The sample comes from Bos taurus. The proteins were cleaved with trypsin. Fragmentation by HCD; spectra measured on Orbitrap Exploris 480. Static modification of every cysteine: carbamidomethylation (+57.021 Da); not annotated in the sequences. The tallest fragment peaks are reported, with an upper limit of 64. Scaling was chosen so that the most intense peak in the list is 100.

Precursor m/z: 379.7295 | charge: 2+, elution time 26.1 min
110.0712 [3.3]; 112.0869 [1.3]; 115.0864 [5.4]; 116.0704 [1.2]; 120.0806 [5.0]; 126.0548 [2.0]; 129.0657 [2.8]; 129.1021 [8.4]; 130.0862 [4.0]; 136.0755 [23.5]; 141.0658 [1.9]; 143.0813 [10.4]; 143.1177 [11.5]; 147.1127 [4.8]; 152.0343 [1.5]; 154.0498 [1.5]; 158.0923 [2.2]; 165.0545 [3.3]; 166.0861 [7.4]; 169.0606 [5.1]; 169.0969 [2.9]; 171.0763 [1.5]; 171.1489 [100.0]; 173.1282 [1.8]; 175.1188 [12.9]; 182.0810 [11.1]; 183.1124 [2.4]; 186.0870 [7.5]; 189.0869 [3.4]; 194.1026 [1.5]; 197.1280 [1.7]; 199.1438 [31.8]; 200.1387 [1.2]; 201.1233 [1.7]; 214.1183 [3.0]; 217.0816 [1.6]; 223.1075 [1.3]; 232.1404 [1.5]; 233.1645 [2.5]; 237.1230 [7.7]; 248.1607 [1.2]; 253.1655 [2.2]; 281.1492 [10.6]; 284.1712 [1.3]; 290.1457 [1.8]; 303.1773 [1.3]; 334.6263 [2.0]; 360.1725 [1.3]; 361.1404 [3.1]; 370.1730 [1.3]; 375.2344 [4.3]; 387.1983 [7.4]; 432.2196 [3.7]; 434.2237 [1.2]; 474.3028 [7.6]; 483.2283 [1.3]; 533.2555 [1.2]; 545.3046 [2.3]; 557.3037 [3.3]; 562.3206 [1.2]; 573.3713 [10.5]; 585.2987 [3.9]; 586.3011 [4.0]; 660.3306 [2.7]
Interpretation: GQVVTVR
Probability correct: 90%
Theoretical neutral mass: 757.4446 Da | Error: -0.3 ppm | Measured neutral mass: 757.444 Da | Order not shown by the fragments: G1-Q2, T5-V6
Fragment matches: {"175.1188": "y(1)", "375.2344": "y(3)", "474.3028": "y(4)", "573.3713": "y(5)", "186.0870": "b(2)", "169.0606": "b(2)-NH3", "158.0923": "a(2)", "112.0869": "imm(R-NH3)"}